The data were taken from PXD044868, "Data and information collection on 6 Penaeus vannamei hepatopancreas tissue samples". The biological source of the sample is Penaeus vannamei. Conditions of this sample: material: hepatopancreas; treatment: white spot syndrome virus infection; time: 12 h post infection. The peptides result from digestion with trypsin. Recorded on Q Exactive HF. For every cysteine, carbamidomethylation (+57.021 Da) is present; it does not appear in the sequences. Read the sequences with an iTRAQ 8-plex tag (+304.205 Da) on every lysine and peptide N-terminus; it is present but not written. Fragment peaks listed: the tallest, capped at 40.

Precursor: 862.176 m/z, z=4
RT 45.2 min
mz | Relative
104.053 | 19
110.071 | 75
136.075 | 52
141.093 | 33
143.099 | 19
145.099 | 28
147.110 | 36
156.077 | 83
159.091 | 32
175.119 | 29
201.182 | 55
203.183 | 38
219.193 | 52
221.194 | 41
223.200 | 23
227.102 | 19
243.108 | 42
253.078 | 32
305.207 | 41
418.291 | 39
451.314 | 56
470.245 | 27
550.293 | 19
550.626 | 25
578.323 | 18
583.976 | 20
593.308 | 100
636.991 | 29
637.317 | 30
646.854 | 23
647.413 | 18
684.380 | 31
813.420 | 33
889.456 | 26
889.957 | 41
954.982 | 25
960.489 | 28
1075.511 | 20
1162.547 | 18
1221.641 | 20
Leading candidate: KSTDDHLENEMIFDSN[Deamidated]FETLSHAR, 0.98
Formula: C134[13C]14H229N39[15N]2O51S
Theoretical neutral mass: 3444.6717 Da
Intensity explained: 42%
Backbone bonds with an ion: 12 of 23
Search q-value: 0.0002
Protein match: Beta-1,3-glucan binding protein (C7M84_011250, A0A423T1V1)
Measured neutral mass: 3444.675 Da
Residues whose order the peaks leave open: K1-D5, L7-N9, I12-D14, T19-L20, S21-A23
Identified fragments: {"imm M": 104.053, "imm H": 110.071, "y(1)": 175.119, "y(4)": 470.245, "b(9)+++": 550.293, "b(9)+++ isotope": 550.626, "b(5)++": 578.323, "b(10)+++": 593.308, "b(11)+++": 636.991, "b(6)++": 646.854, "y(6)": 684.380, "y(7)": 813.420, "b(10)++": 889.456, "b(10)++ isotope": 889.957, "b(11)++": 954.982, "y(8)": 960.489, "y(9)": 1075.511, "y(10)": 1162.547}